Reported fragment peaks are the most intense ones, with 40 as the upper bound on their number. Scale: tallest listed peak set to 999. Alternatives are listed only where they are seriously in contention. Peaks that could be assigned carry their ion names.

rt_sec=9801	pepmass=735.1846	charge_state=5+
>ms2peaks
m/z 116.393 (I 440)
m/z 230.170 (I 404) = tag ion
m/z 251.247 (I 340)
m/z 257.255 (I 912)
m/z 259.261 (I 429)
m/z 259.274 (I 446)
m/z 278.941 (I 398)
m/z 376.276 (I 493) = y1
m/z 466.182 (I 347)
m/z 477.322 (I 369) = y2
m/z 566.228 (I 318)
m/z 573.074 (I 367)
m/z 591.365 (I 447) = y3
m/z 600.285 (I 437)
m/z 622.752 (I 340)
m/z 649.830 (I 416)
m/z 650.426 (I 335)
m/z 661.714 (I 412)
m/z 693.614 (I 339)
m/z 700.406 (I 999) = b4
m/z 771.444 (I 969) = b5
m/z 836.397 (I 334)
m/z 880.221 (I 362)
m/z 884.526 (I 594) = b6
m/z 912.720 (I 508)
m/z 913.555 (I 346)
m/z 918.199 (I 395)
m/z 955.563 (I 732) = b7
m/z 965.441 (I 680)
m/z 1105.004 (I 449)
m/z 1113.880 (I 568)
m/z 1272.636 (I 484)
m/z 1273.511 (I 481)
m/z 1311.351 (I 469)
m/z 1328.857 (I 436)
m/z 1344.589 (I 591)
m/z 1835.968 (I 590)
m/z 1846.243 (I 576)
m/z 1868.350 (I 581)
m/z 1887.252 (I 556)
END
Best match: [+229.1629]-ELIDAIAPTQC[+57.0215]GNLNLPDRPC[+57.0215]PTGTFNTK[+229.1629]
Conf.: fairly high, 90%
Modifications: a TMT 6/10/11-plex tag on the N-terminus, carbamidomethylation on C11, carbamidomethylation on C21 and a TMT 6/10/11-plex tag on K29; Chemical formula: C153[13C]8H261N41[15N]2O50S2; Monoisotopic mass: 3670.8853 Da; Mass error: +0.4 ppm; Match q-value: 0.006; Species: Mytilus galloprovincialis; Residues the ladder does not order: E1-D4, P8-F26

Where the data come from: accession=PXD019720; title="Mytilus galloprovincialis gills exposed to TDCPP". The analysed material came from Mytilus galloprovincialis. Recorded for this sample: run type: fraction series; material: gills; mixed conditions: control, solvent control (acetone) and TDCPP 10 µg/L at 7 and 28 days; extract: high pH reversed-phase peptide fraction; fraction: fraction 6. Proteins were proteolysed with trypsin. The instrument in this experiment was LTQ Orbitrap Elite.